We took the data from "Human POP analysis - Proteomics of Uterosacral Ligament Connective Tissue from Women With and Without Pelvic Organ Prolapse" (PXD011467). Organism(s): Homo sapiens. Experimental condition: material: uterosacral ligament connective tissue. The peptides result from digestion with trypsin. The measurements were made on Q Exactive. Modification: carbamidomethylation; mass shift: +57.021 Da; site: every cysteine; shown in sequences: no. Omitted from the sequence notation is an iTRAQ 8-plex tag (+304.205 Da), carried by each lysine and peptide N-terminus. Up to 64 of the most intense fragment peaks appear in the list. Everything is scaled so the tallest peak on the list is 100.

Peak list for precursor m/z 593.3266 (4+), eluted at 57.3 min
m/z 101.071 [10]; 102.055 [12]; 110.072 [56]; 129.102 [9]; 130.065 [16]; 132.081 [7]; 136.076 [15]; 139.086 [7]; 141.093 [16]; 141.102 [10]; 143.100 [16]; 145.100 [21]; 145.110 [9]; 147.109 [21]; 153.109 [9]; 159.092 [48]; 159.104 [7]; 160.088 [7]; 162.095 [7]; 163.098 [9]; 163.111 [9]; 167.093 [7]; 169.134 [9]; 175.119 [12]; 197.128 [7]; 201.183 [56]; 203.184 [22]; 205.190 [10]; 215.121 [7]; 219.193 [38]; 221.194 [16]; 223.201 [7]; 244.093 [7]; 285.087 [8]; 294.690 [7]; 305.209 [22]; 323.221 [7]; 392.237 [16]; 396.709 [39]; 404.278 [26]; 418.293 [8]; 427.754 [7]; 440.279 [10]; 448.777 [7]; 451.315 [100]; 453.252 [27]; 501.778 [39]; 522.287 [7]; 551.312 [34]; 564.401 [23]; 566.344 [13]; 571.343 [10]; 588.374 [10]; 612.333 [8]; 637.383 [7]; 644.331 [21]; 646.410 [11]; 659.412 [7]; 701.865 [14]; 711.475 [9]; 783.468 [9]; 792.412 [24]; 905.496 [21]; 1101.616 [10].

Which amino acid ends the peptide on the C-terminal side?
K (lysine).

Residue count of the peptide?
14 residues.

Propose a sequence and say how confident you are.
* RTDDIPVWDQEFLK (99%)

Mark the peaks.
| m/z | ion |
|---|---|
| 101.071 | immonium Q |
| 102.055 | immonium E |
| 159.092 | immonium W |
| 305.209 | intact tag |
| 396.709 | b4²⁺ |
| 451.315 | y1 |
| 453.252 | b5²⁺ |
| 501.778 | b6²⁺ |
| 551.312 | b7²⁺ |
| 564.401 | y2 |
| 701.865 | b9²⁺ |
| 711.475 | y3 |
| 792.412 | b4 |
| 905.496 | b5 |
| 1101.616 | b7 |

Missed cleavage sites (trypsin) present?
The sequence shows 1: after R1.

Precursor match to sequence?
The calculated m/z equals 593.3283; accordingly, the error equals -2.9 ppm.

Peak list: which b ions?
b4, b5, b6, b7 and b9.